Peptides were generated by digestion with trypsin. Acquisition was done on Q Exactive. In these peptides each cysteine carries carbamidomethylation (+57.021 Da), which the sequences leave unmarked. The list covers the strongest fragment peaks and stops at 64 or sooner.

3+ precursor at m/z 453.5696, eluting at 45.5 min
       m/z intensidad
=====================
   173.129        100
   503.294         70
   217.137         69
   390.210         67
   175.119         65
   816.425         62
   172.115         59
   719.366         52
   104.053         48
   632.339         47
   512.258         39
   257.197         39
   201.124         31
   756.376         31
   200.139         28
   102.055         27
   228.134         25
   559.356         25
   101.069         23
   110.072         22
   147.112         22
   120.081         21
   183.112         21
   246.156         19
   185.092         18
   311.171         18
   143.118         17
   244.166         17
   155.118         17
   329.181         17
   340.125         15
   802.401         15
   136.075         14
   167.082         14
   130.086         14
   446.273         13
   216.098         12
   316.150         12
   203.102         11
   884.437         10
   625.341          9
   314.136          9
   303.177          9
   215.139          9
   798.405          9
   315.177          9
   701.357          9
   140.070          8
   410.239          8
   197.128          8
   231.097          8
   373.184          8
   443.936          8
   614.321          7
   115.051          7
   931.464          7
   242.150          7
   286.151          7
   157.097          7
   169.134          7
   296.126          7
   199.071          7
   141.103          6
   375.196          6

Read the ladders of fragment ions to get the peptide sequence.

Precursor: m/z 453.5696; charge: 3+; neutral mass: 1357.687 Da.

Reading the y ions from the C-terminus, with water plus a proton (19.018) as the start:
y1 175.119: +156.101 = R
y2 303.177: +128.058 = Q
y3 390.210: +87.033 = S
y4 503.294: +113.084 = L/I
y5 632.339: +129.045 = E
y6 719.366: +87.027 = S
y7 816.425: +97.059 = P
y8 931.464: +115.039 = D
Between the last y ion and the whole peptide (MH+): 427.23 = an unread stretch

b ladder as read from the N-terminus, with a proton (1.007) as the base:
b? 115.051: +114.044 = possibly N, or G + G
b? 228.134: +113.083 = L/I
b? 329.181: +101.047 = T

Joining the ladders at b 329.181 and y 931.464: 99.06 = V

The steps fix <114.044>LTVDPSELSQR, where a mass stands for residues that they leave open. Any L could be I.

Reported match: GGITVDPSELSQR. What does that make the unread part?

Gap 114.044 -> GG (114.043)
Calculated mass 1357.684 Da; observed 1357.687 Da.

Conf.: 99%
Ion assignments:
y4+: 503.294
y3+: 390.210
y1+: 175.119
y7+: 816.425
y6+: 719.366
y5+: 632.339
a3+: 200.139
E immonium: 102.055
b3+: 228.134
b4-H2O+: 311.171
b4+: 329.181
int TVD: 316.150
int PSE: 314.136
y2+: 303.177
y7-H2O+: 798.405
y6-H2O+: 701.357
b5-H2O+: 410.239
y3-NH3+: 373.184
y5-H2O+: 614.321
b2+: 115.051
y8+: 931.464
y2-NH3+: 286.151
int PSE-H2O: 296.126